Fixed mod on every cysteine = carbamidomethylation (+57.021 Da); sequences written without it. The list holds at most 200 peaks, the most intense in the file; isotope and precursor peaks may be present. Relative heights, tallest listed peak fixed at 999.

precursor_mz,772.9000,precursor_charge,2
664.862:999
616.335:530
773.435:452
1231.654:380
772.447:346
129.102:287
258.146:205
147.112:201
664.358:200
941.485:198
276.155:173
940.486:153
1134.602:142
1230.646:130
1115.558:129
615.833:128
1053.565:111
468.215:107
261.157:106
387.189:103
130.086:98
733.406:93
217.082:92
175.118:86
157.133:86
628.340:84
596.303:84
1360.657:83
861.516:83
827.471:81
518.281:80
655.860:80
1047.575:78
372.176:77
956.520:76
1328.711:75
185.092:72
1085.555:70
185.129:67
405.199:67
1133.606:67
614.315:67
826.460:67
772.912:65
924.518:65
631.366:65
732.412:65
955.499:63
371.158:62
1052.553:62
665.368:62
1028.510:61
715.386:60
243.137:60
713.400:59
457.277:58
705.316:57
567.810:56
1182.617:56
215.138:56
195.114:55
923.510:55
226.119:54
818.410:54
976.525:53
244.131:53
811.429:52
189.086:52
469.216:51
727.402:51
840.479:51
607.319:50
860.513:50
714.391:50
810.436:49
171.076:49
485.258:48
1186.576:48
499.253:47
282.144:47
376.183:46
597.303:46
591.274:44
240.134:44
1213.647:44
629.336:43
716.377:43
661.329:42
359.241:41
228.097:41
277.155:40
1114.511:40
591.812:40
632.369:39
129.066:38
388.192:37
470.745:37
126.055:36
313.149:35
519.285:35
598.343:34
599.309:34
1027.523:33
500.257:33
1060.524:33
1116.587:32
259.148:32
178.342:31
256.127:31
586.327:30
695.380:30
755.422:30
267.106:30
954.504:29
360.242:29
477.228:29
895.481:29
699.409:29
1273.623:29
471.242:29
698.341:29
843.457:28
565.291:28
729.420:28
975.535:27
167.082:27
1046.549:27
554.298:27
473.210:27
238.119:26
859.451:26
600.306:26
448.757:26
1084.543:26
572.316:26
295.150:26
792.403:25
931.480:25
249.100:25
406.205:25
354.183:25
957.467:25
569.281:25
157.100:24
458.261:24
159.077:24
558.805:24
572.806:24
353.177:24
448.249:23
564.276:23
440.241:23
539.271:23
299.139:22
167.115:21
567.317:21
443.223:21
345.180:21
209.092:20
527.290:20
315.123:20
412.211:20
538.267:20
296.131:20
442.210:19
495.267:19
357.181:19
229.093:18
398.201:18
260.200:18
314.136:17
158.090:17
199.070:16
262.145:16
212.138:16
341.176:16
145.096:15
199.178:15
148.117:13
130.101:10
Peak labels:
ion	m/z
y1	147.112
y2	261.157
y3	376.183
y4	477.228
y5	591.274
y6	705.316
y7	818.410
y8	931.480
y9	1060.524
b6	614.315
b7	727.402
b8	840.479
y1-H2O	129.102
y1-NH3	130.086
y2-NH3	244.131
b3-NH3	226.119
b4-H2O	354.183
b6-H2O	596.303
a7	699.409
y1 isotope	148.117
b6-H2O isotope	597.303
Leading candidate: KGGEIEILNNTDNK
Assignment confidence: fairly confident
Runners-up: none found
PTMs: none | Calculated mass: 1543.7842 Da | Cleavages seen: 9 of 13 | Neutral mass: 1543.785 Da | Order not shown by the fragments: K1-I5
Probable second peptide in the scan: TDPPSADKTLLEEK, 2+, precursor 772.40. Ions: b2 217.082, y2 276.155, b3 314.136, y3 405.199, y4 518.281, y5 631.366, y6 732.412, y7 860.513, y8 975.535, y10 1133.606

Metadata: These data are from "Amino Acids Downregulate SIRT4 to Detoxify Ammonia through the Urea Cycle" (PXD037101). The sample is from Mus musculus. Recorded for this sample: material: liver; extract: carbamyl-lysine peptide immunoenrichment. The proteins were cleaved with trypsin. Mass spectrometer: Orbitrap Fusion Lumos. Fragmentation method: HCD.